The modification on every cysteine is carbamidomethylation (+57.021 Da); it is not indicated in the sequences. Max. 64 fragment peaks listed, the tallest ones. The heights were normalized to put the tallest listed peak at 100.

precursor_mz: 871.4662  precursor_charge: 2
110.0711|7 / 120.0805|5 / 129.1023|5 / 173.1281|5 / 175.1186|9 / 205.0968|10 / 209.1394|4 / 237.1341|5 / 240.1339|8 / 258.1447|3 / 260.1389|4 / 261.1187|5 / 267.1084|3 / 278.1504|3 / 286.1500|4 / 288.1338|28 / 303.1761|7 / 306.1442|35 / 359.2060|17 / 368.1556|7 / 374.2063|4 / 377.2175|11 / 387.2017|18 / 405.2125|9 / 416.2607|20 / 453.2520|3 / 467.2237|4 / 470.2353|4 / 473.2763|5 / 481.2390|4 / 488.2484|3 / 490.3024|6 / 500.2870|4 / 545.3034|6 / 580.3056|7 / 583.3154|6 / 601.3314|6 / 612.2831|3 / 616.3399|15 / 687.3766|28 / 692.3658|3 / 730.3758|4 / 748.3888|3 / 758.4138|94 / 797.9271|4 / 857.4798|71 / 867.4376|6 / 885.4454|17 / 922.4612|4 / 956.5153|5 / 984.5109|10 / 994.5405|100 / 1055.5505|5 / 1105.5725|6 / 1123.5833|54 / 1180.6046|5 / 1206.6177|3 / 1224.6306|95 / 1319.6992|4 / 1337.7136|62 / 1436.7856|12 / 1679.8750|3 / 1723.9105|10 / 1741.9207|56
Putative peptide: FGTVLTEHVAAAELGAR, high
Mods: none
Share of listed intensity explained: 90%
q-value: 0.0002
Precursor neutral mass: 1740.918 Da
Ions assigned: 175.1186 = y(1), 303.1761 = y(3), 416.2607 = y(4), 545.3034 = y(5), 616.3399 = y(6), 687.3766 = y(7), 758.4138 = y(8), 857.4798 = y(9), 994.5405 = y(10), 1123.5833 = y(11), 1224.6306 = y(12), 1337.7136 = y(13), 1436.7856 = y(14), 797.9271 = y(16) 2+, 205.0968 = b(2), 306.1442 = b(3), 405.2125 = b(4), 748.3888 = b(7), 885.4454 = b(8), 984.5109 = b(9), 1055.5505 = b(10), 286.1500 = y(3)-NH3, 1105.5725 = y(11)-H2O, 1206.6177 = y(12)-H2O, 1319.6992 = y(13)-H2O, 288.1338 = b(3)-H2O, 387.2017 = b(4)-H2O, 500.2870 = b(5)-H2O, 601.3314 = b(6)-H2O, 730.3758 = b(7)-H2O, 867.4376 = b(8)-H2O, 278.1504 = a(3), 377.2175 = a(4), 956.5153 = a(9), 1741.9207 = precursor, 209.1394 = HV-CO internal, 237.1341 = HV internal, 240.1339 = GTV-H2O internal, 258.1447 = GTV internal, 267.1084 = EH internal, 368.1556 = TEH internal, 467.2237 = TEHV internal, 481.2390 = LTEH internal, 110.0711 = H immonium, 120.0805 = F immonium

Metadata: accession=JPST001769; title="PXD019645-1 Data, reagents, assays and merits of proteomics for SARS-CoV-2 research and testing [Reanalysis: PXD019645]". Digest: trypsin. Note that the instrument was Orbitrap Fusion Lumos.